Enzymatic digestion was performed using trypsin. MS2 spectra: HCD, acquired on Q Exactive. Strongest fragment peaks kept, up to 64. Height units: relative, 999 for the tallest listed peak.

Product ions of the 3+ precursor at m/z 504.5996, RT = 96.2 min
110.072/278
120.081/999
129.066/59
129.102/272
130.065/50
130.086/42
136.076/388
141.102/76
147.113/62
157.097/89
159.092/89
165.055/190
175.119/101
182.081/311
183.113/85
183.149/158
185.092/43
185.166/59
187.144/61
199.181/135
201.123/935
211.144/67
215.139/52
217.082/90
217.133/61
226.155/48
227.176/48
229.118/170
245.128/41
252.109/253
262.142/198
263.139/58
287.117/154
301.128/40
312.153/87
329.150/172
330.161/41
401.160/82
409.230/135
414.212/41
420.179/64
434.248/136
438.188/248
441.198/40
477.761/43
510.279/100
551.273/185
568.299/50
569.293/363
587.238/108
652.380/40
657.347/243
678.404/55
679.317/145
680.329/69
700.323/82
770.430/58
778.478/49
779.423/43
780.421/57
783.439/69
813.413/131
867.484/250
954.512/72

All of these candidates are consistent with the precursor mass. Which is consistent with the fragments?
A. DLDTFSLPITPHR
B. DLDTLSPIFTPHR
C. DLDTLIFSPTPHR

The answer is B. Matches (b and y ions) = 4 for A, 10 for B and 6 for C.

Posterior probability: 0.99
Peak assignments: imm(H) 110.072 | imm(F) 120.081 | y1 175.119 | a2 201.123 | b2 229.118 | y3 409.230 | y7++ 434.248 | y8++ 477.761 | y4 510.279 | y5 657.347 | y6 770.430 | y7 867.484 | y8 954.512